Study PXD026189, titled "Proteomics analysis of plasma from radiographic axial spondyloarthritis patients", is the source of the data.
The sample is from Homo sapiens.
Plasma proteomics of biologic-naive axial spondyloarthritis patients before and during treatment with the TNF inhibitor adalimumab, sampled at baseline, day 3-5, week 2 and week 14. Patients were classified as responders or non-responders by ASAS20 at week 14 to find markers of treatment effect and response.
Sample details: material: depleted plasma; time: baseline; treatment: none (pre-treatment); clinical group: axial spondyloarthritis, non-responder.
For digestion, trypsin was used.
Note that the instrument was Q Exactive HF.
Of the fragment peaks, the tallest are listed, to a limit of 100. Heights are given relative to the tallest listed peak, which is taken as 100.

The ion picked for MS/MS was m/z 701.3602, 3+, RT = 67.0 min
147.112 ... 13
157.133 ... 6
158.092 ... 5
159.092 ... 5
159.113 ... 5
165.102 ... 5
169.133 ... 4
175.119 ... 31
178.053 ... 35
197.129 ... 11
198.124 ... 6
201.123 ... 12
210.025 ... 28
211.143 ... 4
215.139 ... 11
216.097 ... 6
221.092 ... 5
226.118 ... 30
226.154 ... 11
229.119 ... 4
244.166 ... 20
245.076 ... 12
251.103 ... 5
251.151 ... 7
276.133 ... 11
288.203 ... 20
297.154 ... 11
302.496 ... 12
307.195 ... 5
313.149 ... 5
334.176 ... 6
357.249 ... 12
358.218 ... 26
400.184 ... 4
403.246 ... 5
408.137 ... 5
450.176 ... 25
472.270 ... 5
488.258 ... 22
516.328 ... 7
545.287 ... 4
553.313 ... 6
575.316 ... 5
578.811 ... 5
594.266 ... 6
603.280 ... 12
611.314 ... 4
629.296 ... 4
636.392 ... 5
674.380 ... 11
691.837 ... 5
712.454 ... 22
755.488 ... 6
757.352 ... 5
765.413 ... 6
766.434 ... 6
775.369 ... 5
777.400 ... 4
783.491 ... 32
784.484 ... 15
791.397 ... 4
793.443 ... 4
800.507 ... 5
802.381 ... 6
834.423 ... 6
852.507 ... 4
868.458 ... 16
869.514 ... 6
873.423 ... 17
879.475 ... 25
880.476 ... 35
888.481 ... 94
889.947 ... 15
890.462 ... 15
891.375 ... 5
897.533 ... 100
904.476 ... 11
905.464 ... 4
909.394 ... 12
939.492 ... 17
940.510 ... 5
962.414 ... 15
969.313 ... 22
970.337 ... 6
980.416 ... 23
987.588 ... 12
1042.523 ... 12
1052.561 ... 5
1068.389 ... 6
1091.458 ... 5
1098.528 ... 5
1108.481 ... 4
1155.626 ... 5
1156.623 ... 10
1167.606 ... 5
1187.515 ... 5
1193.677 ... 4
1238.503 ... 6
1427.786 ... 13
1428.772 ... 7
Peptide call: FVRLPVANPQAC[Carbamidomethyl]ENW[Dioxidation]LR (confidence 0.85)
Modified residues: carbamidomethylation on C12 and dioxidation on W15
Elemental formula: C93H144N28O26S
Monoisotopic mass: 2101.0527 Da
Matched intensity: 29%
Bond coverage: 11 of 16
Protein: Complement C1r subcomponent (C1R, P00736)
Protein positions: 609-625
Protein's organism: Homo sapiens
Neutral mass: 2101.059 Da
Order taken from the database: F1-R3, C12-W15
Peak annotations: 158.09: y1-NH3; 159.09: Imm-W; 175.12: y1; 288.20: y2; 297.15: PQA internal; 307.20: b5++; 403.25: b3; 516.33: b4; 553.31: b10-NH3++; 594.27: y9-H2O++; 603.28: y9++; 712.45: b6; 755.49: a7; 783.49: b7; 891.38: y6-H2O; 897.53: b8; 909.39: y6; 962.41: y7-H2O; 980.42: y7; 1091.46: y8-NH3; 1108.48: y8; 1187.52: y9-H2O; 1193.68: b11